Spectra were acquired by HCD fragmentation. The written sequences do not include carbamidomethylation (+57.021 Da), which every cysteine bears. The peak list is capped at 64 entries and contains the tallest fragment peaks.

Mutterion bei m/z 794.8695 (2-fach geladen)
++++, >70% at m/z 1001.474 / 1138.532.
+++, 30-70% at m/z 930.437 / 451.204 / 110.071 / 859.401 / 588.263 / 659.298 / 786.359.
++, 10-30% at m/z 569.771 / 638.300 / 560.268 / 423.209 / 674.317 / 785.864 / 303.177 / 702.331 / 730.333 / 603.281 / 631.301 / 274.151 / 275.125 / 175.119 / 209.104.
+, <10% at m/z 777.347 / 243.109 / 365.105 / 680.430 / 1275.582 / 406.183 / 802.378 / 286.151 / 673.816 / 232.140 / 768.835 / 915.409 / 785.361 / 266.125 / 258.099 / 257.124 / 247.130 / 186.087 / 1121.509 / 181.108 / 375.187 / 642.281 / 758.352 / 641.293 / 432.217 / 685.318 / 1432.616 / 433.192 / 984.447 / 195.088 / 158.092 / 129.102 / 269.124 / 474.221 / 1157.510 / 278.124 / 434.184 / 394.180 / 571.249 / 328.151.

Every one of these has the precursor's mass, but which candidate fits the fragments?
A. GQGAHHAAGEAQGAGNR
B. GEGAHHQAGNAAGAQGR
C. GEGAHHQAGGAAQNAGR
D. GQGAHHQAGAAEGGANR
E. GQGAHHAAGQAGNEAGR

E

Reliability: 99%
Matched peaks:
175.119  y1
232.140  y2
303.177  y3
432.217  y4
603.281  y6
674.317  y7
802.378  y8
859.401  y9
930.437  y10
1001.474  y11
1138.532  y12
569.771  y12++
1275.582  y13
638.300  y13++
673.816  y14++
702.331  y15++
186.087  b2
243.109  b3
451.204  b5
588.263  b6
659.298  b7
730.333  b8
394.180  b9++
915.409  b10
1157.510  b13
286.151  y3-NH3
785.361  y8-NH3
984.447  y11-NH3
1121.509  y12-NH3
433.192  b5-H2O
641.293  b7-H2O
642.281  b7-NH3
158.092  a2
423.209  a5
560.268  a6
631.301  a7
785.864  p-H2O++
786.359  p-NH3++
181.108  int(AH-CO)
209.104  int(AH)
247.130  int(HH-CO)
257.124  int(QGA)
266.125  int(GAH)
275.125  int(HH)
110.071  immonium H